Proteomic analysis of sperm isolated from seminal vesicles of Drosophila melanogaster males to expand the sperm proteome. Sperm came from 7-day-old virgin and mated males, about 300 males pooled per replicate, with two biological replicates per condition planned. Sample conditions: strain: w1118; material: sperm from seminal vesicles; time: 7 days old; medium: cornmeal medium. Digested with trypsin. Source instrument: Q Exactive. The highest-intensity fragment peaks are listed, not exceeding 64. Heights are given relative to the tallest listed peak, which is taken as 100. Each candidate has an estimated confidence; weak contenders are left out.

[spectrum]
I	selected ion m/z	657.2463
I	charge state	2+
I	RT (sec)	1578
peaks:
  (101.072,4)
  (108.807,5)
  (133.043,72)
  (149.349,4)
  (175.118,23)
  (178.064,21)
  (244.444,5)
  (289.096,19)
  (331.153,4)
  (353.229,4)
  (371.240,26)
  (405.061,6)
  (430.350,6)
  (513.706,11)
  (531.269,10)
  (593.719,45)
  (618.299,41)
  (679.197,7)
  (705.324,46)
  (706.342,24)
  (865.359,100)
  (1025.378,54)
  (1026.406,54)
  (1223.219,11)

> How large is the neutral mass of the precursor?
The value is 1312.478 Da, the product of (m/z − 1.00728) and 2.

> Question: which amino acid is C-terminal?
Arginine (R).

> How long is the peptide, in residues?
Length: 11 residues.

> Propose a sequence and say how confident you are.
GAC(+57.02)C(+57.02)C(+57.02)SSC(+57.02)PVR
Confidence: very high

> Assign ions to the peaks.
101.072	a2
133.043	imm. C(cam)
175.118	y1
289.096	b3
353.229	y3-18
371.240	y3
531.269	y4
618.299	y5
705.324	y6
865.359	y7
1025.378	y8

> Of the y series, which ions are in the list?
y1, y3, y4, y5, y6, y7 and y8.

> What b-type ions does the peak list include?
b3.

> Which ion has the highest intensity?
m/z 865.359 is labelled y7, which refers to the last 7 residues (CSSCPVR), charge 1+.

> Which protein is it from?
AT24804p (CG31025, Q6NN96), residues 66 to 76 (not unique: other genes encoding it, 1).